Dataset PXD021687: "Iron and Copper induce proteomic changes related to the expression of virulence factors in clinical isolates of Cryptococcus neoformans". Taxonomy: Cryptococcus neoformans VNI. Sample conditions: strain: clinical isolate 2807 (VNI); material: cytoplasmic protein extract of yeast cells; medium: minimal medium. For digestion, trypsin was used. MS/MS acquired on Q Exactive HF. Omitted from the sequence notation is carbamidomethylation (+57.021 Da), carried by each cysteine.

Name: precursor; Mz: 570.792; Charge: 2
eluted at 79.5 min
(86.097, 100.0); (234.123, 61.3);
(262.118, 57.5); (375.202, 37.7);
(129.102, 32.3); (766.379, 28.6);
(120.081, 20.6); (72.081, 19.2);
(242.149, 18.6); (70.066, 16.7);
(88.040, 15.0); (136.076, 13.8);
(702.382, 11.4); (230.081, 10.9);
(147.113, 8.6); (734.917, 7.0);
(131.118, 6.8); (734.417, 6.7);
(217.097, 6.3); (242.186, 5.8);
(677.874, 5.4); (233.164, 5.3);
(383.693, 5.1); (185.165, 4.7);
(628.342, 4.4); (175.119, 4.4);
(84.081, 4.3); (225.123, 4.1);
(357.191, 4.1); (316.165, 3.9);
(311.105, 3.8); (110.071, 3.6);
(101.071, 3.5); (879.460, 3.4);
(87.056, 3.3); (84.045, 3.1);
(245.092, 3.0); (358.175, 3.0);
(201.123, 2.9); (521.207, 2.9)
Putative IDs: {"NFIPM(ox)EFVK": 0.90}
Mods: oxidation on M5 | Elemental formula: C54H81N11O14S | Monoisotopic mass: 1139.5685 Da | Backbone bonds with an ion: 3 of 8 | Measured neutral mass: 1139.569 Da | Stretches of unproven order: N1-F2, P4-V8
Interpreted peaks:
147.113: y(1)
766.379: y(6)
383.693: y(6)++
879.460: y(7)
262.118: b(2)
375.202: b(3)
129.102: y(1)-H2O
702.382: y(6)-CH4SO
245.092: b(2)-NH3
357.191: b(3)-H2O
358.175: b(3)-NH3
87.056: a(1)
234.123: a(2)
521.207: int(PM(ox)EF)
70.066: imm(P)
72.081: imm(V)
84.045: imm(E-H2O)
84.081: imm(K-NH3)
86.097: imm(L/I)
120.081: imm(F)